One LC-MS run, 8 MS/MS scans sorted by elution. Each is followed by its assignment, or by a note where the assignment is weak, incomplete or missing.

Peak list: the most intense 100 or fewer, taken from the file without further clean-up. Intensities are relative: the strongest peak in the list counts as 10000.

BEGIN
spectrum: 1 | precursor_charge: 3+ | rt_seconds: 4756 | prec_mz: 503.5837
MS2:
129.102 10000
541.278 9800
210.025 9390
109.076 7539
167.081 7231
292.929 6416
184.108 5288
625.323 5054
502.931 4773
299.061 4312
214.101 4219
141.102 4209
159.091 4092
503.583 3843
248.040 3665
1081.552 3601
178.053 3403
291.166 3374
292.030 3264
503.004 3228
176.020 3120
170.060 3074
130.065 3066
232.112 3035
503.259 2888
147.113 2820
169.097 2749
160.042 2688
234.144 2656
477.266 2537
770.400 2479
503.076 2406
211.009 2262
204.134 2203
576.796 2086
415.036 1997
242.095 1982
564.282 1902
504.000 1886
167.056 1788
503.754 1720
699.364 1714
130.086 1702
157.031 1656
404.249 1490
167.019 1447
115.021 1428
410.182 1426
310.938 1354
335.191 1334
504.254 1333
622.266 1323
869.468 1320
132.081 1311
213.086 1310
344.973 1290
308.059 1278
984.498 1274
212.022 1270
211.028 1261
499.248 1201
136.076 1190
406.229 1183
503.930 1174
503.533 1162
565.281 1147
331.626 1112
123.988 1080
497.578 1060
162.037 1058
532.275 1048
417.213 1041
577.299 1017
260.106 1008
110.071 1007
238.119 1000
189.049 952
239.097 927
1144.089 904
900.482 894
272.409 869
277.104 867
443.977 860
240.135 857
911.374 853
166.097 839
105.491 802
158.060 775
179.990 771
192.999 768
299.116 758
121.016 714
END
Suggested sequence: not identified
Observed mass: 1507.729 Da

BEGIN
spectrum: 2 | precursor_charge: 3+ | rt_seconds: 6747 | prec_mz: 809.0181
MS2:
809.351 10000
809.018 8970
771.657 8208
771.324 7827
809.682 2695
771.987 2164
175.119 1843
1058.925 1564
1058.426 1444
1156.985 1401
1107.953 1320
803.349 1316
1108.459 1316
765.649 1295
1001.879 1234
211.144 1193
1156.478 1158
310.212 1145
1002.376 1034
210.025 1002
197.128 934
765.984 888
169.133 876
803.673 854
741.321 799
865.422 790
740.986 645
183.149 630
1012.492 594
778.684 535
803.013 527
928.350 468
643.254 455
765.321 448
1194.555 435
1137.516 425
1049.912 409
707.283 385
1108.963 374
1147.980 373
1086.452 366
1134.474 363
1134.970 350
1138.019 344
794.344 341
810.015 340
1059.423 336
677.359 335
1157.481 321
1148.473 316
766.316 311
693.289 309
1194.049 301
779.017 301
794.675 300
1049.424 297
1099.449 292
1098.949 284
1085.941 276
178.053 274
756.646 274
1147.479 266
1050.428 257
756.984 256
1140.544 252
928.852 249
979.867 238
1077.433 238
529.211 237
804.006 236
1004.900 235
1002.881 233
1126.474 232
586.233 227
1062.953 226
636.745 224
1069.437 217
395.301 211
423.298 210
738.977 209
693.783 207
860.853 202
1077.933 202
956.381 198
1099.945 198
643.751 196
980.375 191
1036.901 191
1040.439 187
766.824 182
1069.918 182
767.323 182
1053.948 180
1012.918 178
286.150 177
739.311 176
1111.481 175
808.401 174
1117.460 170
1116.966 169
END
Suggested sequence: IPVIFC[Carbamidomethyl]C[Carbamidomethyl]ENNQFGMGTSKER, carrying a calcium ion in place of two protons (+37.947 Da) at an undetermined site 90%
Observed mass: 2424.032 Da
Fragment assignments:
  175.12 y1
  677.36 y6
  865.42 y8
  1012.49 y9
  1140.54 y10
  928.35 y15++
  1001.88 y16++
  1058.43 y17++
  1107.95 y18++
  738.98 y18+++
  1156.48 y19++
  771.32 y19+++
  211.14 b2
  310.21 b3
  423.30 b4
  286.15 y2-H2O
  1049.42 y17-H2O++
  1049.91 y17-NH3++
  1098.95 y18-H2O++
  1147.48 y19-H2O++
  1116.97 b19-H2O++
  183.15 a2
  395.30 a4
  803.01 precursor-H2O+++
  803.35 precursor-NH3+++
  809.02 precursor+++
  739.31 y18+++ iso1
  771.66 y19+++ iso1
  771.99 y19+++ iso2
  809.35 precursor+++ iso1
  809.68 precursor+++ iso2
  810.02 precursor+++ iso3
  928.85 y15++ iso1
  1002.38 y16++ iso1
  1002.88 y16++ iso2
  1058.93 y17++ iso1
  1059.42 y17++ iso2
  1099.45 y18-H2O++ iso1
  1099.95 y18-H2O++ iso2
  1108.46 y18++ iso1
  1108.96 y18++ iso2
  1117.46 b19-H2O++ iso1
  1147.98 y19-H2O++ iso1
  1148.47 y19-H2O++ iso2
  1156.99 y19++ iso1
  1157.48 y19++ iso2

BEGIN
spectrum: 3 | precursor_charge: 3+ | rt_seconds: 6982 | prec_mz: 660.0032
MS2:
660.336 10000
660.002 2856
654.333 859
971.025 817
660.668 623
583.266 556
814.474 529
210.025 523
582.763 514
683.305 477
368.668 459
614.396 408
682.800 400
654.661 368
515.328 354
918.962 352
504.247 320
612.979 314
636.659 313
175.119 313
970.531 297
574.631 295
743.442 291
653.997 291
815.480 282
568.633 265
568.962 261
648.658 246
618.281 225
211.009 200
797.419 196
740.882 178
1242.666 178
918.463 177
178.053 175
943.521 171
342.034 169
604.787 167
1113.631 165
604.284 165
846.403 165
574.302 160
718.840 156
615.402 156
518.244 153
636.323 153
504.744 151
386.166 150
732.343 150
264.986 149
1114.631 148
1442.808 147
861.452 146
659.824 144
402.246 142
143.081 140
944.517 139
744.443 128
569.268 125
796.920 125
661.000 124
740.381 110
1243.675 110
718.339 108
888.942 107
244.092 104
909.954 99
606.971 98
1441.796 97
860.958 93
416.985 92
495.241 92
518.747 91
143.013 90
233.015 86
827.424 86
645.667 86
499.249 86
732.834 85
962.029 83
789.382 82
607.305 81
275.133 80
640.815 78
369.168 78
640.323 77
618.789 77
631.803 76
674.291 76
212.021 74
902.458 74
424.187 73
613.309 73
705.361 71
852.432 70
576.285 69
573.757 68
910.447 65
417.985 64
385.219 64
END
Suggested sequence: AADQLAKEGIEAEVINLR with a calcium ion in place of two protons (+37.947 Da) (unlocalised) 90%
Observed mass: 1976.988 Da
Fragment assignments:
  175.12 y1
  402.25 y3
  515.33 y4
  614.40 y5
  743.44 y6
  814.47 y7
  943.52 y8
  1113.63 y10
  640.82 y11++
  740.38 y13++
  796.92 y14++
  860.96 y15++
  574.30 y15+++
  918.46 y16++
  636.32 y17+++
  143.08 b2
  386.17 b4
  499.25 b5
  518.24 b10++
  582.76 b11++
  618.28 b12++
  682.80 b13++
  732.34 b14++
  902.46 b17++
  385.22 y3-NH3
  631.80 y11-H2O++
  852.43 y15-NH3++
  909.95 y16-NH3++
  424.19 b8-H2O++
  573.76 b11-H2O++
  674.29 b13-NH3++
  654.00 precursor-H2O+++
  654.33 precursor-NH3+++
  660.00 precursor+++
  518.75 b10++ iso1
  583.27 b11++ iso1
  615.40 y5 iso1
  636.66 y17+++ iso1
  654.66 precursor-NH3+++ iso1
  683.31 b13++ iso1
  740.88 y13++ iso1
  744.44 y6 iso1
  797.42 y14++ iso1
  815.48 y7 iso1
  861.45 y15++ iso1
  918.96 y16++ iso1
  944.52 y8 iso1
  1114.63 y10 iso1

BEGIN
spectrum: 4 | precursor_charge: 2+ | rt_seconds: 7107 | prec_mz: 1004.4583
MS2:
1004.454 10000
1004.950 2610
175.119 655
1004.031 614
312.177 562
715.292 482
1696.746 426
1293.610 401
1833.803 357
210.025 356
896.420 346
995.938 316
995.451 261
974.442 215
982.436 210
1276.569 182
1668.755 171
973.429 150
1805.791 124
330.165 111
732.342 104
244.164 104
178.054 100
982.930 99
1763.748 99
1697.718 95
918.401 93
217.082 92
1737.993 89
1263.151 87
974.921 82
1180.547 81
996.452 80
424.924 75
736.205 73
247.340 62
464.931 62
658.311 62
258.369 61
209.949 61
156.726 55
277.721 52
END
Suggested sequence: SELFTDIYVGEQYEHR with a sodium ion in place of a proton (+21.982 Da) (unlocalised) 90%
Observed mass: 2006.902 Da
Fragment assignments:
  175.12 y1
  312.18 y2
  732.34 y5
  918.40 y7
  1180.55 y9
  1293.61 y10
  896.42 y14++
  217.08 b2
  330.17 b3
  715.29 b6
  1276.57 b11
  1696.75 b14
  1833.80 b15
  973.43 b8-H2O
  1805.79 a15
  995.45 precursor-H2O++
  995.94 precursor-NH3++
  1004.45 precursor++
  1004.95 precursor++ iso1

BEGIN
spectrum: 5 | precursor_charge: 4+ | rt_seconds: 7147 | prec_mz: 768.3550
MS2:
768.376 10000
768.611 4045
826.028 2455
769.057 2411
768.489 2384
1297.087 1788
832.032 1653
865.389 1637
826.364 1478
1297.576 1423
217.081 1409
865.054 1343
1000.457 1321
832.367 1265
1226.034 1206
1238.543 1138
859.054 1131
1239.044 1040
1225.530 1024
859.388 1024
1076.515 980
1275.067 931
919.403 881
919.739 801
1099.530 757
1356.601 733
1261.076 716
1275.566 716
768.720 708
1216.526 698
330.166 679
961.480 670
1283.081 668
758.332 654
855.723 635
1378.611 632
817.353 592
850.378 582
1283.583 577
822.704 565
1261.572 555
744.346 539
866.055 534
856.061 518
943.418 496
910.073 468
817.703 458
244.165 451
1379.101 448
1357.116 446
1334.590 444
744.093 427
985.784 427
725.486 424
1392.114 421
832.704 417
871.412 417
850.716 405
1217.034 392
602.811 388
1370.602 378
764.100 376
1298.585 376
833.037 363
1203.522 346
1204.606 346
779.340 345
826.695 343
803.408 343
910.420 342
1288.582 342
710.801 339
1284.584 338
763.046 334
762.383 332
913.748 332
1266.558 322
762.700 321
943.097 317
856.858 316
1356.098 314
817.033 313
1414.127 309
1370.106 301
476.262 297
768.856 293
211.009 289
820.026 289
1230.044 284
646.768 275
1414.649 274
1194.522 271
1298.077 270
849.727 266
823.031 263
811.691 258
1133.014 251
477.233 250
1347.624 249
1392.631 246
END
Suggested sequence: SELFTDIYVGEQYEHRTTQGTVYAKP, carrying a calcium ion in place of two protons (+37.947 Da) at an undetermined site 40% / another sequence or form 60%
Observed mass: 3069.391 Da
Fragment assignments:
  244.17 y2
  1133.01 y19++
  217.08 b2
  330.17 b3
  477.23 b4
  779.34 b19+++
  832.03 b21+++
  1297.09 b22++
  865.05 b22+++
  1378.61 b23++
  919.40 b23+++
  1414.13 b24++
  943.10 b24+++
  985.78 b25+++
  1238.54 b21-H2O++
  1370.11 b23-NH3++
  764.10 precursor-NH3++++
  832.37 b21+++ iso1
  832.70 b21+++ iso2
  833.04 b21+++ iso3
  865.39 b22+++ iso1
  919.74 b23+++ iso1
  1239.04 b21-H2O++ iso1
  1370.60 b23-NH3++ iso1

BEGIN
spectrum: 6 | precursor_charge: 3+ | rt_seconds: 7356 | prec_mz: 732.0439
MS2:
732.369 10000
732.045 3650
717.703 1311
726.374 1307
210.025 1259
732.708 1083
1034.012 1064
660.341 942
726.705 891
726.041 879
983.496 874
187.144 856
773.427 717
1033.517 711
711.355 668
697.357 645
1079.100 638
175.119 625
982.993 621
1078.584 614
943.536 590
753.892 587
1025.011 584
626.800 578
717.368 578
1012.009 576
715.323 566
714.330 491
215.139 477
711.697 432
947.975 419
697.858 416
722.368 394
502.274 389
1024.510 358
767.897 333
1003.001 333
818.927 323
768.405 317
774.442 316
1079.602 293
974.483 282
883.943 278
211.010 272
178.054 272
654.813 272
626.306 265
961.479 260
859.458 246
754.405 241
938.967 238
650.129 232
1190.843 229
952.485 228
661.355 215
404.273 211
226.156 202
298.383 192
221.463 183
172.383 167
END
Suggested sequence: KTAQELNVSLEGIIGTGGGVGR + a calcium ion in place of two protons (+37.947 Da) (site open) 40% / another sequence or form 60%
Observed mass: 2193.110 Da
Fragment assignments:
  175.12 y1
  502.27 y6
  660.34 y8
  773.43 y9
  943.54 y11
  818.93 y17++
  982.99 y20++
  1033.52 y21++
  626.31 b11++
  654.81 b12++
  711.36 b13++
  767.90 b14++
  938.97 y19-NH3++
  974.48 y20-NH3++
  1024.51 y21-H2O++
  1025.01 y21-NH3++
  726.04 precursor-H2O+++
  726.37 precursor-NH3+++
  732.05 precursor+++
  726.71 precursor-NH3+++ iso1
  768.41 b14++ iso1
  983.50 y20++ iso1
  1034.01 y21++ iso1

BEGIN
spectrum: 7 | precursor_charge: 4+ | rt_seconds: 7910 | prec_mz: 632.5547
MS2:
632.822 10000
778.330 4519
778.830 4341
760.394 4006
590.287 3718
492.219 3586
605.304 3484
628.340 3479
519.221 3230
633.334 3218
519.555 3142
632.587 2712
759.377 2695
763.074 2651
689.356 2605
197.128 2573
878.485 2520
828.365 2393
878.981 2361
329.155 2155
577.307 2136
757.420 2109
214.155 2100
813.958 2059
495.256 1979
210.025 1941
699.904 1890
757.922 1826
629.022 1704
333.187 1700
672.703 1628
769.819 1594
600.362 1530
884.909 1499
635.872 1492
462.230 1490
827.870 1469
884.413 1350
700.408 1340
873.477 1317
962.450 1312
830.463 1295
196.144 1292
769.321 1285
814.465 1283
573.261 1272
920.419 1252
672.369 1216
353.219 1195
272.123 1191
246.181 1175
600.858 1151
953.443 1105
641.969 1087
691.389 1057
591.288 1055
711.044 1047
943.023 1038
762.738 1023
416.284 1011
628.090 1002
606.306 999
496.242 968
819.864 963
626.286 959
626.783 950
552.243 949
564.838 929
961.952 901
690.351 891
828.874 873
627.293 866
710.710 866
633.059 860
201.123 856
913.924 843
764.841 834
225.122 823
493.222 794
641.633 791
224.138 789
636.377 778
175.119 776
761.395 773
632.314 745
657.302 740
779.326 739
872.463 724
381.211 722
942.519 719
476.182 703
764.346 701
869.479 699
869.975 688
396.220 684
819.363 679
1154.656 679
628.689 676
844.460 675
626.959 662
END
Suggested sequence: RGDYIPGLQVDGMDVLAVQEGTR plus a calcium ion in place of two protons (+37.947 Da), site not determined 90%
Observed mass: 2526.190 Da
Fragment assignments:
  175.12 y1
  333.19 y3
  462.23 y4
  590.29 y5
  689.36 y6
  760.39 y7
  873.48 y8
  657.30 y12++
  764.35 y14++
  828.37 y15++
  961.95 y18++
  329.16 b3
  492.22 b4
  605.30 b5
  759.38 b7
  872.46 b8
  778.33 b14++
  827.87 b15++
  884.41 b16++
  573.26 y5-NH3
  819.86 y15-NH3++
  953.44 y18-NH3++
  769.32 b14-H2O++
  769.82 b14-NH3++
  577.31 a5
  272.12 internal-VDG
  396.22 internal-PGLQ
  493.22 b4 iso1
  591.29 y5 iso1
  606.31 b5 iso1
  761.40 y7 iso1
  764.84 y14++ iso1
  778.83 b14++ iso1
  779.33 b14++ iso2
  828.87 y15++ iso1
  884.91 b16++ iso1
  962.45 y18++ iso1

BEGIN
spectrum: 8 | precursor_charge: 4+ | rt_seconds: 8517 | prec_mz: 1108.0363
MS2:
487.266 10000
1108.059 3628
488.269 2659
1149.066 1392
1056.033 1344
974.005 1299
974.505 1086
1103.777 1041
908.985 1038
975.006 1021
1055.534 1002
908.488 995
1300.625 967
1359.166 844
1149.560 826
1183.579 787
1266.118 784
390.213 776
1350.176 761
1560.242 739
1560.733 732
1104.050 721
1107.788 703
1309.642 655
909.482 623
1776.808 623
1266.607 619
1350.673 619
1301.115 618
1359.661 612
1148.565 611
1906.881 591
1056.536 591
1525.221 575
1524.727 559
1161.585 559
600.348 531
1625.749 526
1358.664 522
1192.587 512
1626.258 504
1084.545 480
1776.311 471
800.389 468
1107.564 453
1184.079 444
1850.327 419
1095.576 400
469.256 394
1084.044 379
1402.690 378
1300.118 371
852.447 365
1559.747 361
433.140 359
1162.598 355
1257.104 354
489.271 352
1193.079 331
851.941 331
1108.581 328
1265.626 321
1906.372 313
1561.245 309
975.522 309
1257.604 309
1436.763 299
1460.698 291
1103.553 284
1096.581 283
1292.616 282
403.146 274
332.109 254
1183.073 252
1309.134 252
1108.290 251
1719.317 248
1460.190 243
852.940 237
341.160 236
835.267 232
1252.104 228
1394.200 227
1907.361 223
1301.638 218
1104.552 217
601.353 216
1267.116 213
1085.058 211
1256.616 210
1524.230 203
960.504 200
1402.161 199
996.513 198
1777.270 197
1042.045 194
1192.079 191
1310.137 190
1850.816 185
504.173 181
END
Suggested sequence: TAIRDENPVVVLEHELMYGESFSVSDEAM[Oxidation]GEDFLIPWGK picked at isotope +3 99%
Mods: oxidation on M29 | Share of listed intensity explained: 74% | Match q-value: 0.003 | Observed mass: 4428.116 Da (M+3 peak)
Fragment assignments:
  390.21 y3
  487.27 y4
  600.35 y5
  975.52 y8
  1161.59 y10
  800.39 b7
  996.51 b9
  1095.58 b10
  1436.76 b13
  851.94 b15++
  908.49 b16++
  974.01 b17++
  1055.53 b18++
  1084.04 b19++
  1148.57 b20++
  1192.08 b21++
  1265.63 b22++
  1309.13 b23++
  1358.66 b24++
  1402.16 b25++
  1524.23 b27++
  1559.75 b28++
  469.26 y4-H2O
  1183.07 b21-H2O++
  1183.58 b21-NH3++
  1256.62 b22-H2O++
  1257.10 b22-NH3++
  1300.12 b23-H2O++
  1300.63 b23-NH3++
  1350.18 b24-NH3++
  332.11 internal-SDE
  341.16 internal-PWG
  403.15 internal-SDEA
  489.27 internal-DFLI
  488.27 y4 iso1
  601.35 y5 iso1
  852.45 b15++ iso1
  908.99 b16++ iso1
  909.48 b16++ iso2
  974.51 b17++ iso1
  975.01 b17++ iso2
  1056.03 b18++ iso1
  1056.54 b18++ iso2
  1084.55 b19++ iso1
  1096.58 b10 iso1
  1149.07 b20++ iso1
  1149.56 b20++ iso2
  1162.60 y10 iso1
  1184.08 b21-NH3++ iso1
  1192.59 b21++ iso1
  1193.08 b21++ iso2
  1257.60 b22-NH3++ iso1
  1266.12 b22++ iso1
  1301.12 b23-NH3++ iso1
  1309.64 b23++ iso1
  1310.14 b23++ iso2
  1350.67 b24-NH3++ iso1
  1359.17 b24++ iso1
  1359.66 b24++ iso2
  1524.73 b27++ iso1
  1525.22 b27++ iso2
  1560.24 b28++ iso1
  1560.73 b28++ iso2
  1561.25 b28++ iso3

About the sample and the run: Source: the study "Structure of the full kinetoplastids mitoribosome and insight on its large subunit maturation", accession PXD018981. The study covers Leishmania tarentolae and Trypanosoma cruzi cruzi. For digestion, trypsin was used. Mass spectrometer used: Q Exactive.